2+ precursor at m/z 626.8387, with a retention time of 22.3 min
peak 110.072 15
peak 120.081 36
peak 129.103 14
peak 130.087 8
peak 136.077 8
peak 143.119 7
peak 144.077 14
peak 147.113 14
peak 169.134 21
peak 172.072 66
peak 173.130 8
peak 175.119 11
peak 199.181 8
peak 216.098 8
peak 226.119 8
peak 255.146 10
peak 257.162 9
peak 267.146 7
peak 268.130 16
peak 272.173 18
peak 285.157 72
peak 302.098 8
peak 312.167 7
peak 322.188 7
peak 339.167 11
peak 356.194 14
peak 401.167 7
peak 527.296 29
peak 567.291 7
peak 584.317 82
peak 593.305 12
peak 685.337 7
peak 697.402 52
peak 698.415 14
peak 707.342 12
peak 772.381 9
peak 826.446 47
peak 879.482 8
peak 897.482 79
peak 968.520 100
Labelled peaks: 175.12 -> y_1 +R; 272.17 -> y_2 +P; 527.30 -> y_5 +PAS; 584.32 -> y_6 +G; 697.40 -> y_7 +L; 826.45 -> y_8 +E; 897.48 -> y_9 +A; 968.52 -> y_10 +A; 172.07 -> b_2 +NG; 285.16 -> b_3 +L; 356.19 -> b_4 +A; 255.15 -> y_2-NH3; 567.29 -> y_6-NH3; 267.15 -> b_3-H2O; 268.13 -> b_3-NH3; 339.17 -> b_4-NH3; 144.08 -> a_2; 257.16 -> a_3; 226.12 -> int GPA
Candidate peptides:
* NGLAAELGPASPR	0.99
Monoisotopic mass: 1251.6571 Da
Share of listed intensity explained: 73%
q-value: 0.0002
Residues whose order the peaks leave open: N1-G2, P9-S11

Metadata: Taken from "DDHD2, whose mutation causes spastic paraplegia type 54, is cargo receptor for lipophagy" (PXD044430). The analysed material came from Homo sapiens. Recorded for this sample: strain: 293T; material: cell lysate; genotype: FLAG-DDHD2 overexpression; treatment: oleic acid; extract: anti-FLAG immunoprecipitation. The peptides result from digestion with trypsin. The fragmentation method was HCD, and the measurements were made on Orbitrap Fusion Lumos.